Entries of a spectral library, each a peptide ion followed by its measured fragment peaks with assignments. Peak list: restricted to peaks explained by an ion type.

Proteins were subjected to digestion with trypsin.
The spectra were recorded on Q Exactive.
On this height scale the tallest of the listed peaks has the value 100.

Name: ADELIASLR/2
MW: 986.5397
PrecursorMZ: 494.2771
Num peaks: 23
84.04 10 imm E-H2O
86.10 97 imm L/I
102.06 41 imm E
158.09 5 y1-NH3
159.08 41 a2
173.13 4 int(SL-CO)
175.12 41 y1
187.07 97 b2
201.12 9 int(SL)
215.14 9 int(EL-CO)
243.13 14 int(EL)
245.08 24 int(DE)
271.18 10 y2-NH3
298.10 8 b3-H2O
316.11 69 b3
358.16 10 int(DEL)
358.21 5 y3-NH3
375.23 23 y3
401.20 5 a4
429.20 15 b4
446.27 100 y4
559.36 95 y5
672.44 33 y6
ID confidence: 0.99